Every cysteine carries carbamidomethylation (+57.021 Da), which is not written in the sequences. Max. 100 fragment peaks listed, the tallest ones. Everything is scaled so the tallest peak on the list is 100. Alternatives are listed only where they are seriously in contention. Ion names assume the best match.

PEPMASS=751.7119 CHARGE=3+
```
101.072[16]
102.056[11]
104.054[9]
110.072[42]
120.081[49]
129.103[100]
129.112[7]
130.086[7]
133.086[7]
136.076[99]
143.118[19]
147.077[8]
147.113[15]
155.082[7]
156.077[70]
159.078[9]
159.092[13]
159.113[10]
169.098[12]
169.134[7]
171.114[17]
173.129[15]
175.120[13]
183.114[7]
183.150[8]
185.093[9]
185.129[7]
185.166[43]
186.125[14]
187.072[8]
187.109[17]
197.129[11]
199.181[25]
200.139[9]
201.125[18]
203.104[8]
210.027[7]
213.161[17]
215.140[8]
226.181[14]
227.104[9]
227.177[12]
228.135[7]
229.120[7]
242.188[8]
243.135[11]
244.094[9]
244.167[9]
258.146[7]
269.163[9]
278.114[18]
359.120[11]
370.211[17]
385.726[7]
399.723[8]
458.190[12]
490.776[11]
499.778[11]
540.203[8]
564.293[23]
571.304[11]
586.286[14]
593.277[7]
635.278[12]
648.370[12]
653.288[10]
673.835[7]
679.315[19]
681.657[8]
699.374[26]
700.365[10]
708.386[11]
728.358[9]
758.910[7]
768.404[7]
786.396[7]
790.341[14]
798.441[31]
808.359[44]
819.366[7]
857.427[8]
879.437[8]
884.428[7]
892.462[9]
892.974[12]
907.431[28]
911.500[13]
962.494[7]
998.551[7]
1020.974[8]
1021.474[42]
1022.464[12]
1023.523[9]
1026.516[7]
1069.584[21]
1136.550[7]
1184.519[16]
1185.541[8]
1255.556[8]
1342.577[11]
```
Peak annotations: y1 = 156.08 | y2 = 269.16 | y3 = 370.21 | y5 = 564.29 | y6 = 679.32 | y7 = 808.36 | y8 = 907.43 | y9 = 1021.47 | y10 = 1184.52 | y11 = 1255.56 | y12 = 1342.58 | y13(2+) = 728.36 | y18(2+) = 1020.97 | b2 = 213.16 | b5 = 571.30 | b6 = 699.37 | b7 = 798.44 | b7(2+) = 399.72 | b9 = 998.55 | b9(2+) = 499.78 | b10 = 1069.58 | y7-H2O = 790.34 | b9-H2O(2+) = 490.78 | a2 = 185.17 | SA internal = 159.08 | LS-CO internal = 173.13 | LS-H2O internal = 183.11 | TL-H2O internal = 197.13 | QV-CO internal = 200.14 | LS internal = 201.13 | TL internal = 215.14 | QV internal = 228.14 | VE internal = 229.12 | LK internal = 242.19 | DQ internal = 244.09 | YN internal = 278.11 | DDQ internal = 359.12 | DDQV internal = 458.19 | immonium Q = 101.07 | immonium E = 102.06 | immonium H = 110.07 | immonium Y = 136.08
Ranking:
#1 VLKDDQVLSAYNVEDGHTLH (very strong, 99%)
Modifications: none
Monoisotopic mass: 2252.1073 Da
Precursor mass error: +2.9 ppm
Intensity explained: 54%
Observed mass: 2252.114 Da
Residues whose order the peaks leave open: V1-L2, K3-D5, G16-H17

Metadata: Organism(s): Marchantia polymorpha. The digest was prepared with trypsin. Fragmentation by HCD; spectra measured on Q Exactive.